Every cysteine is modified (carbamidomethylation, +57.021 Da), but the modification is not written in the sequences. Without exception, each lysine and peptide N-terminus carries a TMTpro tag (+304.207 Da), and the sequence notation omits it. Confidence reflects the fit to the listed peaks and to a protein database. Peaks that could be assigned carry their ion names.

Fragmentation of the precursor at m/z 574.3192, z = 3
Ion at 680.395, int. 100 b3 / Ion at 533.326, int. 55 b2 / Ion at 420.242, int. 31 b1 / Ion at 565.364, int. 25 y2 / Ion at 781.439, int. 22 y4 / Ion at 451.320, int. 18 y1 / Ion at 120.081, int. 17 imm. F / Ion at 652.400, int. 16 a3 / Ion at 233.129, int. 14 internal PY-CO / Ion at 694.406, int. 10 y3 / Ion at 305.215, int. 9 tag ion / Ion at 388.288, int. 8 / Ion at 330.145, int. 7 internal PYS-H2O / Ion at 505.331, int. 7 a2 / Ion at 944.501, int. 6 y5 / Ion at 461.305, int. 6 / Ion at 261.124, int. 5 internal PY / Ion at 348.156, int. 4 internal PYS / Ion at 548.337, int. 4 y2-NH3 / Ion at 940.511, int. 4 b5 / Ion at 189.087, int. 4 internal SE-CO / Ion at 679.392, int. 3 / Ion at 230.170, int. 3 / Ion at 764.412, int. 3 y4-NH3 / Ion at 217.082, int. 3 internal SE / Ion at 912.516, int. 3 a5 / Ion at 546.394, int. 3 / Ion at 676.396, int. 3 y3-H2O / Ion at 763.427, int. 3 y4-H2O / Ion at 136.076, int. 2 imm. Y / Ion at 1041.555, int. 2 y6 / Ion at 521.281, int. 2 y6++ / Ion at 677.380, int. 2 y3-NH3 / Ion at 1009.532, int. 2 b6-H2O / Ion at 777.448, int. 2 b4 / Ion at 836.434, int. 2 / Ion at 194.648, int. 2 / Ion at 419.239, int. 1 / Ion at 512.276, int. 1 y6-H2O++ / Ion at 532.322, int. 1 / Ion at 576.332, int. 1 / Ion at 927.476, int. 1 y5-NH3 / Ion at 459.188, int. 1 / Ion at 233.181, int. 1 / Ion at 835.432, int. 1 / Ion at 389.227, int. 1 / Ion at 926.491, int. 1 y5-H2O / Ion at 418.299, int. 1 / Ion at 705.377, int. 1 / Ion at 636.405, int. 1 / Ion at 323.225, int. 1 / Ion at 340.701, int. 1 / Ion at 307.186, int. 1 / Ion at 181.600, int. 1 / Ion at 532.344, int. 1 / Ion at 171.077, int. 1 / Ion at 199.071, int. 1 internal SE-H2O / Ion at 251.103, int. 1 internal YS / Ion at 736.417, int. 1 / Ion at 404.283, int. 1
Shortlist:
* DIFPYSENK: almost certain
Mods: only the fixed ones | Calculated mass: 1719.9329 Da | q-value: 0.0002 | Protein: PC4 and SFRS1-interacting protein (Psip1, Q99JF8) | Location: 57-65 | Observed mass: 1719.936 Da | Residues the ladder does not order: none

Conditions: Organism(s): Mus musculus. The sample: multiplex: pooled TMTpro-16plex channels of mixed experimental conditions. Cleavage enzyme: trypsin. Fragment spectra were generated by HCD and measured on Orbitrap Eclipse.